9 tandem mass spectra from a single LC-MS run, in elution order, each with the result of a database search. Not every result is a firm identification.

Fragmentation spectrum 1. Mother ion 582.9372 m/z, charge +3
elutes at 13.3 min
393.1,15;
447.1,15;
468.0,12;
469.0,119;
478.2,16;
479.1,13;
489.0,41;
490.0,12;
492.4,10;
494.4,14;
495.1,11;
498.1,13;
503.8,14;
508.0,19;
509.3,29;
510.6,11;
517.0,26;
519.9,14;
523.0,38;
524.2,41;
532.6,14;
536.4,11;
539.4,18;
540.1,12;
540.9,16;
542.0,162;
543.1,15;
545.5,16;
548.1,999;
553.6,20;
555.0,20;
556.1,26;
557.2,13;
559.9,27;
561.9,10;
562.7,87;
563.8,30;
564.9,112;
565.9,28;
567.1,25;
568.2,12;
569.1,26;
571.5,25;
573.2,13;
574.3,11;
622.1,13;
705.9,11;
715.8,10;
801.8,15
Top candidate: not identified

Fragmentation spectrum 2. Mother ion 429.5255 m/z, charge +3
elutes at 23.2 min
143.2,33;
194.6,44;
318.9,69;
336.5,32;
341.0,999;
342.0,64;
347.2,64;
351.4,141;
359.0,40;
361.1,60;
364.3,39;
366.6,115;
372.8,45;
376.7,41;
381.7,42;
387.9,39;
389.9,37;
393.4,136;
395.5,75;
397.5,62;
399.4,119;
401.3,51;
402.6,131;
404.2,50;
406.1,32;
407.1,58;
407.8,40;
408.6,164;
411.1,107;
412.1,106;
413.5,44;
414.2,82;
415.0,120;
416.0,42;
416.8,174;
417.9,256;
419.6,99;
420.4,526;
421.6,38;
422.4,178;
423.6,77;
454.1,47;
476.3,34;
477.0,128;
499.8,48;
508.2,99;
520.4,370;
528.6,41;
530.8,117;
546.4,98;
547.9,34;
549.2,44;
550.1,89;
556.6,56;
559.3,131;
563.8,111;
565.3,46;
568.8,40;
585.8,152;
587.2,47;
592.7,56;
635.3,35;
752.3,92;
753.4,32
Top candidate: C[Carbamidomethyl]SSMQKFGE[Carbamidomethyl]R [0.45]; or C[Carbamidomethyl]SSMQK[Carbamidomethyl]FGER [0.25]; or C[Carbamidomethyl]SSM[Carbamidomethyl]QKFGER [0.05]; or anything else [0.25]
The doubt is over which residue is modified.
Ion assignments (top candidate): 361.1 -> y2; 411.1 -> y6^2+; 477.0 -> y7^2+; 520.4 -> y8^2+; 563.8 -> y9^2+; 565.3 -> y4

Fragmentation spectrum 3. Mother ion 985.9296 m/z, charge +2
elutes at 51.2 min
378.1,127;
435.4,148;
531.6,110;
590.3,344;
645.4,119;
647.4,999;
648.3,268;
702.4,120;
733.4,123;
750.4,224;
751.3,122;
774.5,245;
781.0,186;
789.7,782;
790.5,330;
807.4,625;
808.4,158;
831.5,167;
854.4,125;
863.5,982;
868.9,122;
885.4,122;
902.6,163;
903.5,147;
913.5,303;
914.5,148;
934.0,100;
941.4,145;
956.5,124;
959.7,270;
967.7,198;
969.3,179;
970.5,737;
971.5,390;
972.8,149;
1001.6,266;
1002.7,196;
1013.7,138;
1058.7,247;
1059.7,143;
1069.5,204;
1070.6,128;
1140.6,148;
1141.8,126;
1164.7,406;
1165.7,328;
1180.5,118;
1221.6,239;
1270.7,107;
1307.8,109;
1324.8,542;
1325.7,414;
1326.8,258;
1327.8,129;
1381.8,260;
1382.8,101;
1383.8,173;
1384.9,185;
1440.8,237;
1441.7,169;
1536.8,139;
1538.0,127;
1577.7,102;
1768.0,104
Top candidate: no confident match

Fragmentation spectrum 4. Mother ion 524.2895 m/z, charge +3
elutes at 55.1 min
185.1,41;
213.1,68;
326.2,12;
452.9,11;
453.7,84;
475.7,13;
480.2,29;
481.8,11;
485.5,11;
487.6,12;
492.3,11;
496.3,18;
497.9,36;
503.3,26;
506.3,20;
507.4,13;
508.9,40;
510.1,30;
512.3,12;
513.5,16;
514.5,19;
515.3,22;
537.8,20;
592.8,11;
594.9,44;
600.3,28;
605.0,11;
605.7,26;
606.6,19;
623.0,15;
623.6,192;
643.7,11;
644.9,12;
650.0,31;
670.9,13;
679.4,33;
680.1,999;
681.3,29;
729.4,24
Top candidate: LVLGDNSLAIREN[Deamidated]R [0.70]; or LVLGDN[Deamidated]SLAIRENR [0.10]; or anything else [0.20]
The doubt is over which residue is modified.
Ion assignments (top candidate): 185.1 -> a2; 213.1 -> b2; 453.7 -> y12^3+; 594.9 -> y10^2+; 623.6 -> y11^2+; 680.1 -> y12^2+; 729.4 -> y13^2+

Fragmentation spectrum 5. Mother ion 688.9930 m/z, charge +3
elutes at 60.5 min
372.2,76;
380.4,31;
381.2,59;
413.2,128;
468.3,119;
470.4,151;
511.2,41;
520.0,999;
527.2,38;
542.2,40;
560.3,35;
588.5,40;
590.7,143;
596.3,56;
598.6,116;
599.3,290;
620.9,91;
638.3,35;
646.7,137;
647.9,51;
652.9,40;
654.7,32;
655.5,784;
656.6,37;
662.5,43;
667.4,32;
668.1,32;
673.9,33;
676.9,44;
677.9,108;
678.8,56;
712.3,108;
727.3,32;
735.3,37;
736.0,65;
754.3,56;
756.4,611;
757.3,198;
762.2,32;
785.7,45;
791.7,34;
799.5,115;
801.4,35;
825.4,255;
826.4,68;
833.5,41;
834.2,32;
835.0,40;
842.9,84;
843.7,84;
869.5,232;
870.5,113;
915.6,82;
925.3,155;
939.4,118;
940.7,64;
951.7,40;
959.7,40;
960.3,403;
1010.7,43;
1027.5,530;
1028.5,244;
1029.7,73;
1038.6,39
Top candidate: no peptide assigned

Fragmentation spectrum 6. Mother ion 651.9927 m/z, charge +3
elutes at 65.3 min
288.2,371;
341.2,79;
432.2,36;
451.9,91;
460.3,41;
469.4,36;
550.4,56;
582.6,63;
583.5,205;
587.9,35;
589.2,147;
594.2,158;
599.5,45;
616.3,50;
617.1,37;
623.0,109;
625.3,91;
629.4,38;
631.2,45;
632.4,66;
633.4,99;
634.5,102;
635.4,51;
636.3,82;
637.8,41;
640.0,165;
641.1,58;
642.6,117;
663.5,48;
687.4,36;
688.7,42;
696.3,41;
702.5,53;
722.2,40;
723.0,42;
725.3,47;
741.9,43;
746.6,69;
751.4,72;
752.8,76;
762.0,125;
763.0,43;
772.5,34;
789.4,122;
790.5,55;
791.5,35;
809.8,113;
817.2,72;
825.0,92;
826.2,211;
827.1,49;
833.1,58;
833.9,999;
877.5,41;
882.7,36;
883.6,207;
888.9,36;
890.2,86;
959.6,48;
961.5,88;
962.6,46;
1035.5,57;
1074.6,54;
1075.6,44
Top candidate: SSKELEDMN[Deamidated]QKLFDLR [0.95]
PTMs: deamidation on N9 | Share of listed intensity explained: 44% | Bond coverage: 7 of 15 | Taxon: Mus musculus
Ion assignments: 288.2 -> y2; 432.2 -> b4; 451.9 -> b8-H2O^2+; 550.4 -> y4; 583.5 -> y9^2+; 594.2 -> y14^3+ or b15^3+; 623.0 -> y15^3+; 663.5 -> y5; 762.0 -> y12^2+; 789.4 -> b7; 790.5 -> b7 isotope; 825.0 -> b14-H2O^2+; 833.9 -> b14^2+; 890.2 -> b15^2+ or y14^2+; 1035.5 -> b9

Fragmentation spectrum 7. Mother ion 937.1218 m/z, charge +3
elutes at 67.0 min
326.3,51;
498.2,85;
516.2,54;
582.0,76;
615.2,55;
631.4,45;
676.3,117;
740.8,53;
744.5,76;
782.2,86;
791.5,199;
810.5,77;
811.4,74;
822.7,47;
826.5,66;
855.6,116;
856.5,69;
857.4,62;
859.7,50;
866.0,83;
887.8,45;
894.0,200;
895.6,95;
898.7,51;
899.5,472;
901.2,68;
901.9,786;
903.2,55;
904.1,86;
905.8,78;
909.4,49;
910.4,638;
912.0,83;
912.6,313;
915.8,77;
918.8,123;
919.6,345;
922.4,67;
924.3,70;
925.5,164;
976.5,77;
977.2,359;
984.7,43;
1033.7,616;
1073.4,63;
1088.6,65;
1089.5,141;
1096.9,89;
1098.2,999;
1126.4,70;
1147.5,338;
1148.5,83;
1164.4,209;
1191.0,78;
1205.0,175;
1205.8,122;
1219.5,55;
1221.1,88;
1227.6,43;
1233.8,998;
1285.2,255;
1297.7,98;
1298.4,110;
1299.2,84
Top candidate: [Carbamyl]-ATEGDVELELETETSGPERPPEKPR [0.25]; or anything else [0.75]
Ion assignments: 582.0 -> y10^2+; 676.3 -> y12^2+; 855.6 -> y15^2+; 899.5 -> y24^3+; 912.0 -> y16^2+; 976.5 -> y17^2+; 1147.5 -> y20^2+; 1205.0 -> y21^2+; 1297.7 -> y23^2+

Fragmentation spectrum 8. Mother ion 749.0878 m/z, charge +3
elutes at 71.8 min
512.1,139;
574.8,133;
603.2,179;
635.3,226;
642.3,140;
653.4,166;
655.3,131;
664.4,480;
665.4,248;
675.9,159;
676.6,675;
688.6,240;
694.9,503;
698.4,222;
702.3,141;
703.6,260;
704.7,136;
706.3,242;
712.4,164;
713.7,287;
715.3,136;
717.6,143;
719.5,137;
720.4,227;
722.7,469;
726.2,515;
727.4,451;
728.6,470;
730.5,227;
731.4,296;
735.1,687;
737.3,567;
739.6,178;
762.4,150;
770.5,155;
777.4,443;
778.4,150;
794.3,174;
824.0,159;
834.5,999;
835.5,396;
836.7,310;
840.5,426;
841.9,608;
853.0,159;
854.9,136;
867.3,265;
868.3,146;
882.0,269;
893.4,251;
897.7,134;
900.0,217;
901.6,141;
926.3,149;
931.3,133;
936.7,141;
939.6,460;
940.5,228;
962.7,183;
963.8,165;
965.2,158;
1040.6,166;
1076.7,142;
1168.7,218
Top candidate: [Carbamyl]-SSSRPVALVTGANKGIGFAITR [0.65]; or anything else [0.35]
Ion assignments: 603.2 -> y12^2+; 653.4 -> y13^2+; 664.4 -> y6; 665.4 -> y6 isotope; 728.6 -> b7; 735.1 -> b15^2+; 777.4 -> y7; 778.4 -> y7 isotope; 834.5 -> y8; 835.5 -> y8 isotope; 893.4 -> y18^2+ or b18^2+; 962.7 -> y9; 1076.7 -> y10

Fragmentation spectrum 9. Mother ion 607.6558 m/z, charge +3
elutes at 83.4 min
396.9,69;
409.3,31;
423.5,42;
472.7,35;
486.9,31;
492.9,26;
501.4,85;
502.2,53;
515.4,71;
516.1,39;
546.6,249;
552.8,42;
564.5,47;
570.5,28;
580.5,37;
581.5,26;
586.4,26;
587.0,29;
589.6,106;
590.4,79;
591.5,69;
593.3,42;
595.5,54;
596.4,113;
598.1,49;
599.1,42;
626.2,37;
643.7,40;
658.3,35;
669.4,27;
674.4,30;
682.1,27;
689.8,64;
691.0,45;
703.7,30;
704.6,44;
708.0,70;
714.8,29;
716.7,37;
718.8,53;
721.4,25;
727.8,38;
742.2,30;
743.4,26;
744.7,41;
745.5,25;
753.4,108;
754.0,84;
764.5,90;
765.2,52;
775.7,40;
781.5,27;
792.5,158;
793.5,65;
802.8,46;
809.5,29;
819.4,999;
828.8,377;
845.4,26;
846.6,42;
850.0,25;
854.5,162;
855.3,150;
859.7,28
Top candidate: no reliable match

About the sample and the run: The sample was prepared from Mus musculus. Digestion enzyme: trypsin. Mass spectrometer LTQ Orbitrap Elite, fragmentation CID. Fragment m/z values are accurate only to about 0.5.